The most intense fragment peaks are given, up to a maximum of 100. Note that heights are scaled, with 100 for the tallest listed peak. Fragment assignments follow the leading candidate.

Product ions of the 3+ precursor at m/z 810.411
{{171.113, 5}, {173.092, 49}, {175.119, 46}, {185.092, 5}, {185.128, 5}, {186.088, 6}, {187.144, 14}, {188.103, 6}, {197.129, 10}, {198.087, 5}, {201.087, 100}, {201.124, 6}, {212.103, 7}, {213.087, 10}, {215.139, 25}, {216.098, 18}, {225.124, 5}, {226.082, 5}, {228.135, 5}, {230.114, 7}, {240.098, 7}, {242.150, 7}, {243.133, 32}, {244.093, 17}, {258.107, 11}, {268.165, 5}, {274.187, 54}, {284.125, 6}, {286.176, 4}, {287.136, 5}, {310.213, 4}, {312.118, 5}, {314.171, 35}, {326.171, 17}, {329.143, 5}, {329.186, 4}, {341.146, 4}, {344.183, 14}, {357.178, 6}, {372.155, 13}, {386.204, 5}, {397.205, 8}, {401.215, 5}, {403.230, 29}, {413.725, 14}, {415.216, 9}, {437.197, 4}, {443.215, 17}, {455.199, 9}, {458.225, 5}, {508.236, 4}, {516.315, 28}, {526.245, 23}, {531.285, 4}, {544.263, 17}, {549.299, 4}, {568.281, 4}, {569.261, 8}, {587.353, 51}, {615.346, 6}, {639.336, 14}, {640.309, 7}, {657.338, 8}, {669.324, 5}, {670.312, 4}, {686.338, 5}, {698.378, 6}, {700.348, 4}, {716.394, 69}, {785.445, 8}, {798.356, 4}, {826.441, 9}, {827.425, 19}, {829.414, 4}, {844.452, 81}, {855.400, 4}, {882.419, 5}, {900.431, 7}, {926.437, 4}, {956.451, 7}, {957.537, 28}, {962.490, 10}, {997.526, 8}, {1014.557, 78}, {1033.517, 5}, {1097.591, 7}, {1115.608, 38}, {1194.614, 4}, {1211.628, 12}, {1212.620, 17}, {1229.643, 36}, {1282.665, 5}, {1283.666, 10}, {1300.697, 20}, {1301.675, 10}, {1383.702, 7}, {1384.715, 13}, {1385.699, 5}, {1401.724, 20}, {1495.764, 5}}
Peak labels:
y1 +R 175.12
y2 +V 274.19
y3 +E 403.23
y4 +L 516.32
y5 +A 587.35
y6 +E 716.39
y7 +Q 844.45
y8 +L 957.54
y9 +G 1014.56
y10 +T 1115.61
y11 +N 1229.64
y13 +TA 1401.72
b2 +AE 201.09
b3 +L 314.17
b4 +E 443.22
b5 +T 544.26
b8 +INE 900.43
y3-17 386.20
y6-18 698.38
y7-18 826.44
y7-17 827.43
y7-18^2 413.73
y9-17 997.53
y10-18 1097.59
y10-18^2 549.30
y11-18 1211.63
y11-17 1212.62
y12-18 1282.67
y12-17 1283.67
y13-17 1384.72
b5-18 526.25
b6-18 639.34
b8-18 882.42
a2 173.09
a3 286.18
a4 415.22
internal-GL 171.11
internal-AL 185.13
internal-AN 186.09
internal-TI-28 187.14
internal-NT-28 188.10
internal-TI-18 197.13
internal-NT-18 198.09
internal-QT-18 212.10
internal-TI 215.14
internal-NT 216.10
internal-EL-18 225.12
internal-NE-18 226.08
internal-IN 228.14
internal-QT 230.11
internal-EQ-18 240.10
internal-LQ 242.15
internal-EL 243.13
internal-NE 244.09
internal-EQ 258.11
internal-TAN 287.14
internal-LET-18 326.17
internal-QEA 329.14
internal-LET 344.18
internal-INE 357.18
internal-ETIN 458.23
Rank 1: AELETINEQTANTGLQEALEVR
Posterior probability: 0.99
Elemental formula: C101H169N29O40
Calculated mass: 2428.2082 Da
Explained intensity: 83%
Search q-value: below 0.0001
Taxon: Cupriavidus metallidurans
Observed mass: 2428.211 Da
Residues the ladder does not order: A1-E2, I6-E8, T10-A11

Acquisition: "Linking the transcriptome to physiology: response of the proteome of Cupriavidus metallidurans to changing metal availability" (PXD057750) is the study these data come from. The specimen is from Cupriavidus metallidurans CH34. The sample: medium: Tris-buffered mineral salt medium with sodium gluconate. Proteins were proteolysed with trypsin. Instrument: Orbitrap Exploris 480, HCD.